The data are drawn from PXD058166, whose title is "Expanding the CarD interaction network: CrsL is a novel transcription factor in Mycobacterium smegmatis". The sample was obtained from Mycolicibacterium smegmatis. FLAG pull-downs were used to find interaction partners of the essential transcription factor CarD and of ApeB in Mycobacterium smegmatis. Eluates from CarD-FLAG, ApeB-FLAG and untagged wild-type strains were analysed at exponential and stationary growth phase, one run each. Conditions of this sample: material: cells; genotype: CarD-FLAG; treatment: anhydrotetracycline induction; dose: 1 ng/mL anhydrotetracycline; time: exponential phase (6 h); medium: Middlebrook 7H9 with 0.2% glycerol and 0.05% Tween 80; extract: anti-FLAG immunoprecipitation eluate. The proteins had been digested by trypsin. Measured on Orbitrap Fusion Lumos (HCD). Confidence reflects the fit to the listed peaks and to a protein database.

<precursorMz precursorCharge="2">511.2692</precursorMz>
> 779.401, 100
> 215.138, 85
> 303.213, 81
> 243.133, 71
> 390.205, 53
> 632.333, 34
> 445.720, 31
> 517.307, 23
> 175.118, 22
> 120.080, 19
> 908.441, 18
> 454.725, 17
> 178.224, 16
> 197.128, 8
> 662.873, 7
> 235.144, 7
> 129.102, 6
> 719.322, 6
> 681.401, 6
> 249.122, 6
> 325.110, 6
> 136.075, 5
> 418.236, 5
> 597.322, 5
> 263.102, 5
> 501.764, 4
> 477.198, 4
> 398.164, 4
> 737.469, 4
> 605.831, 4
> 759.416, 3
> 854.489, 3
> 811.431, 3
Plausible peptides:
1. LEFDVDKR, probability 0.99
PTMs: none
Chemical formula: C45H72N12O15
Calculated monoisotopic mass: 1020.5240 Da
Precursor error: -0.2 ppm
Matched intensity: 85%
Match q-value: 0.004
Protein's organism: Mycolicibacterium smegmatis
Cleavage: one end was not made by the enzyme
Order not shown by the fragments: none
Assigned peaks: 120.080 -> Imm-F; 175.118 -> y1; 215.138 -> a2; 243.133 -> b2; 263.102 -> int(FD); 303.213 -> y2; 390.205 -> b3; 418.236 -> y3; 445.720 -> y7-H2O(2+); 454.725 -> y7(2+); 477.198 -> int(FDVD); 517.307 -> y4; 632.333 -> y5; 719.322 -> b6; 779.401 -> y6; 908.441 -> y7